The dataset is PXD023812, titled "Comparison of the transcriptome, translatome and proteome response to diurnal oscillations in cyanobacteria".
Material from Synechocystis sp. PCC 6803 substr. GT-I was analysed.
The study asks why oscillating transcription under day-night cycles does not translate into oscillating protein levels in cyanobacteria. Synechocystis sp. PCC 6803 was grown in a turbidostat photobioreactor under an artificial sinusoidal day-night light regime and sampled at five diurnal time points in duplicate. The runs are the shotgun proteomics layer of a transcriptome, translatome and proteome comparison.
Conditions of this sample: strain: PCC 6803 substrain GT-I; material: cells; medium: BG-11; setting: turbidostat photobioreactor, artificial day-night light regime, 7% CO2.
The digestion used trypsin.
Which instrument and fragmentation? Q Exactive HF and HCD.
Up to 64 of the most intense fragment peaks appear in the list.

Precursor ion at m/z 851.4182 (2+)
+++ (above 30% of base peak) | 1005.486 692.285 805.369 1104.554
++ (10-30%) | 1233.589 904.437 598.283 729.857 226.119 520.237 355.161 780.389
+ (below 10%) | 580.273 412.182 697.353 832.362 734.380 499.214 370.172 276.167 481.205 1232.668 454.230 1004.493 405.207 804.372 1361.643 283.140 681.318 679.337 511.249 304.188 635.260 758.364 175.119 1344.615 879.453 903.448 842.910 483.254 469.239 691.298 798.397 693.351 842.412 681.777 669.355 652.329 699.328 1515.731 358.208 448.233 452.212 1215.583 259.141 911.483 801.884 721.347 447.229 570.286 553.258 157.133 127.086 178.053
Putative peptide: VSGPQEVTVIGDN(+0.98)ETR (99%)
Modified residues: deamidation on N13
Molecular formula: C70H116N20O29
Monoisotopic mass: 1700.8217 Da
Mass error: +0.1 ppm
Matched intensity: 83%
Bonds covered: 15 of 15
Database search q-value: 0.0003
Protein match: Dihydrolipoyl dehydrogenase (lpdA, P72740)
Position in protein: 121-136
Organism: Synechocystis sp.
Peak annotations: y1 = 175.119 | b3-H2O = 226.119 | y2-NH3 = 259.141 | y2 = 276.167 | int(GPQ) = 283.140 | int(PQE) = 355.161 | int(SGPQ) = 370.172 | y3 = 405.207 | int(GPQE) = 412.182 | b5-NH3 = 452.212 | int(PQEV) = 454.230 | b5 = 469.239 | y4 = 520.237 | a6 = 570.286 | b6-H2O = 580.273 | b6 = 598.283 | y5 = 635.260 | a7 = 669.355 | b7-H2O = 679.337 | y6 = 692.285 | b7 = 697.353 | y13-NH3²⁺ = 721.347 | y13²⁺ = 729.857 | y14²⁺ = 758.364 | b8-H2O = 780.389 | b8 = 798.397 | y15²⁺ = 801.884 | y7 = 805.369 | prec-H2O²⁺ = 842.412 | prec-NH3²⁺ = 842.910 | b9-H2O = 879.453 | y8 = 904.437 | y9 = 1005.486 | y10 = 1104.554 | y11-H2O = 1215.583 | y11 = 1233.589 | y12-NH3 = 1344.615 | y12 = 1361.643 | y14 = 1515.731